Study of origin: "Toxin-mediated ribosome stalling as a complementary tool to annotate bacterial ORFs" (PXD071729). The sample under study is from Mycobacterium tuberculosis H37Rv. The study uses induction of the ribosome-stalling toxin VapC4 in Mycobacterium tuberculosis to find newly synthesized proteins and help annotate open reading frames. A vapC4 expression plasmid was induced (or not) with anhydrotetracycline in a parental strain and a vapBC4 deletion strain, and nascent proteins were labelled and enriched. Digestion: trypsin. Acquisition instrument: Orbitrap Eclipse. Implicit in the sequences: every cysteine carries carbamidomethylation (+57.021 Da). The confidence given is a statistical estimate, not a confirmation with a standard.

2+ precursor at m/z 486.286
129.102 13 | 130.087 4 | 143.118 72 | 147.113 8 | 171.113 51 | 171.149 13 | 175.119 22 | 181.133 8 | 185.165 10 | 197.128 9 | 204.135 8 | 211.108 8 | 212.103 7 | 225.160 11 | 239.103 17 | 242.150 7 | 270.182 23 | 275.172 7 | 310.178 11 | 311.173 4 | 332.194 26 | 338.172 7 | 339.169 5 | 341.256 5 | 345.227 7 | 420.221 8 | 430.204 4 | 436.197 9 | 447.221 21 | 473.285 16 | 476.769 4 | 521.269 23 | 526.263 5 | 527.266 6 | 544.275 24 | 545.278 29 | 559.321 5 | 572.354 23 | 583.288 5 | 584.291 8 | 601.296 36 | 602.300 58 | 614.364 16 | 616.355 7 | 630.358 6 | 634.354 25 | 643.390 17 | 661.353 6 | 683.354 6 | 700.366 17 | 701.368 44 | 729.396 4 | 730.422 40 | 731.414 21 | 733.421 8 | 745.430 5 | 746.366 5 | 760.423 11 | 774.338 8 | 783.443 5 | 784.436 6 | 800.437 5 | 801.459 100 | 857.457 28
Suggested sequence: AVASAVQAVR
Match confidence: near certain, 99%
Other candidates: n/a
Explained intensity: 36% | Bonds covered: 7 of 9 | From protein: Conserved ATPase (Rv0435c, P96281) | Location: 292-301 | Neutral mass: 970.557 Da | Order not fixed by the main ion series: A1-V2, A8-V9
Ion assignments:
m/z 801.459: y8
m/z 143.118: a2
m/z 171.113: b2
m/z 730.422: y7
m/z 572.354: y5
m/z 175.119: y1
m/z 643.390: y6
m/z 473.285: y4
m/z 345.227: y3
m/z 242.150: b3
m/z 784.436: y8-NH3
m/z 783.443: y8-H2O
m/z 311.173: b4-H2O